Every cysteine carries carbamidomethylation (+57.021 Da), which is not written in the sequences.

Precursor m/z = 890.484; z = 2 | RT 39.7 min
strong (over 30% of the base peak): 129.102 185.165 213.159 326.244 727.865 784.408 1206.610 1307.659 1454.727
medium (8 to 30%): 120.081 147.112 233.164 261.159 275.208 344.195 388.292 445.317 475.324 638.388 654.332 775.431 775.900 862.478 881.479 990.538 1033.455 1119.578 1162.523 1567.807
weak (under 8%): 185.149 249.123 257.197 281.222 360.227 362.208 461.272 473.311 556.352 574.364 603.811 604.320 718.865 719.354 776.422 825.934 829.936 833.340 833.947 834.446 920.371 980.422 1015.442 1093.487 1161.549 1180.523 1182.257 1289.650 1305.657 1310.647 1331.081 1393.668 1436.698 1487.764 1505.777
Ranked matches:
  LVLFTSEQSHYSIKK | near certain
Mods: none
Monoisotopic mass: 1778.9567 Da
Matched intensity: 88%
Bonds covered: 13 of 14
Protein: Glutamate decarboxylase 1 (GAD1, Q99259)
Precursor neutral mass: 1778.953 Da
Order not shown by the fragments: S9-H10
Fragment annotation: 120.081 F immonium; 129.102 y1-18; 147.112 y1; 185.165 a2; 213.159 b2; 233.164 internal-LF-28; 249.123 internal-FT; 257.197 y2-18; 261.159 internal-LF; 275.208 y2; 326.244 b3; 344.195 internal-LFT-18; 360.227 internal-VLF; 362.208 internal-LFT; 388.292 y3; 445.317 a4; 473.311 b4; 475.324 y4; 556.352 b5-18; 574.364 b5; 603.811 y10(2+); 638.388 y5; 654.332 y11(2+); 718.865 y12-18(2+); 719.354 y12-17(2+); 727.865 y12(2+); 775.900 y13-17(2+); 784.408 y13(2+); 833.947 y14(2+); 834.446 y14(2+) isotope; 862.478 y7; 881.479 prec-18(2+); 990.538 y8; 1119.578 y9; 1206.610 y10; 1289.650 y11-18; 1305.657 b11; 1307.659 y11; 1454.727 y12; 1487.764 b13-18; 1505.777 b13; 1567.807 y13

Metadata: Biological source: Homo sapiens. The digesting enzyme was trypsin. Fragmentation was done with HCD.